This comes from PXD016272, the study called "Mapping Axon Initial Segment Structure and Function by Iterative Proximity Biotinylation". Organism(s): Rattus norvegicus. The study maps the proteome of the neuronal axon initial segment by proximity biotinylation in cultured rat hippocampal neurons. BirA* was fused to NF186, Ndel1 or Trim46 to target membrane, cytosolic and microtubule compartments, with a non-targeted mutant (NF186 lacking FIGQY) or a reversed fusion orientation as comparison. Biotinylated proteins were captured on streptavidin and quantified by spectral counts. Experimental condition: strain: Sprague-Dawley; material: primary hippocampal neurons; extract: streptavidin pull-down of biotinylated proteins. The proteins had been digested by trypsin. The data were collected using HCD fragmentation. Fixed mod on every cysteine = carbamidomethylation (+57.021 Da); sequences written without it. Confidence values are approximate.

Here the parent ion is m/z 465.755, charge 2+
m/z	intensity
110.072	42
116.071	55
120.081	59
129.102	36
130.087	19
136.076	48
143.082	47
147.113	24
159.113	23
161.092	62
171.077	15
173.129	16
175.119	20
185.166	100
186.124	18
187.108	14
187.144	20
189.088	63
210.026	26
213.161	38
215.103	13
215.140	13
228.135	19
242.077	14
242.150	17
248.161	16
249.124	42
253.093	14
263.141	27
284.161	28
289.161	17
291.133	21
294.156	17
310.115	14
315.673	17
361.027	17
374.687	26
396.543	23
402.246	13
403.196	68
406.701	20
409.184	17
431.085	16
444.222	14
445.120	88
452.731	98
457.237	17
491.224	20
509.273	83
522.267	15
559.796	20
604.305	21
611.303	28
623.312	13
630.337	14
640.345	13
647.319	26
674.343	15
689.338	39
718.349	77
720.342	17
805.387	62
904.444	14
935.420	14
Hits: {"VLNLSDNR": "80%", "VINLSDNR": "15%"}
Leucine and isoleucine cannot be told apart here.
Fragment assignments (first sequence): 175.119 -> y1, 185.166 -> a2, 213.161 -> b2, 289.161 -> y2, 457.237 -> precursor-NH3++, 491.224 -> y4, 604.305 -> y5, 718.349 -> y6